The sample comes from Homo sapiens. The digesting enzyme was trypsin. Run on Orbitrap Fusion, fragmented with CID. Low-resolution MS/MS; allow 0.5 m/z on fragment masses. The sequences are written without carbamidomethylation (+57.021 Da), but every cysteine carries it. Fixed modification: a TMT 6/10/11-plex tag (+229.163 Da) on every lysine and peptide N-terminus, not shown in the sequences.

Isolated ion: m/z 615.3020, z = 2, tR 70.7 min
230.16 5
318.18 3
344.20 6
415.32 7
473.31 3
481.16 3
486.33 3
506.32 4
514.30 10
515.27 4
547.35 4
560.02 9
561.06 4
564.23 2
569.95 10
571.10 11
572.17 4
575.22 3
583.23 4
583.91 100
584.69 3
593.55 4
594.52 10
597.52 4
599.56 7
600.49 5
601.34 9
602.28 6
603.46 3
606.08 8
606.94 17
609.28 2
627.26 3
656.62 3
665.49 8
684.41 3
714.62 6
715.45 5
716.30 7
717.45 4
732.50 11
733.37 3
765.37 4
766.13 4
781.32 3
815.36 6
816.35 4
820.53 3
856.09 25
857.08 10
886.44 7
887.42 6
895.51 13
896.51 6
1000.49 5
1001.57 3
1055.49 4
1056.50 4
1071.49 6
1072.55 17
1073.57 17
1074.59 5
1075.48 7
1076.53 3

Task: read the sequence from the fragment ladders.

With m/z 615.3020 and charge 2+, the precursor has a neutral mass of 1228.589 Da.

Here is the y series, read from the C-terminus and starting from water plus a proton (19.018):
y? 716.30: +697.28 = an open gap
y? 815.36: +99.06 = V
y? 886.44: +71.08 = A
Taking the last y ion from MH+ leaves 343.16 = N with the terminal +229.16

b ions, from the N-terminus, starting at a proton (1.007):
b1 344.20: +343.19 = N with the terminal +229.16
b2 415.32: +71.12 = A
b3 514.30: +98.98 = V
b4 601.34: +87.04 = S
b5 732.50: +131.16 = M
b6 895.51: +163.01 = Y
b7 1055.49: +159.98 = C(+57.02)
MH+ minus water minus the last b ion: 156.10 = R

The sequence assigned to this spectrum is NAVSMYCR, and its computed mass is 1228.590 Da.

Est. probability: 99%
Ions assigned: y2-NH3 = 318.18, b1 = 344.20, b2 = 415.32, y3-NH3 = 481.16, a3 = 486.33, b3 = 514.30, b3+i = 515.27, b4 = 601.34, precursor-H2O^2 = 606.08, y5 = 716.30, y5+i = 717.45, b5 = 732.50, b5+i = 733.37, y6 = 815.36, y6+i = 816.35, y7 = 886.44, b6 = 895.51, b6+i = 896.51, b7 = 1055.49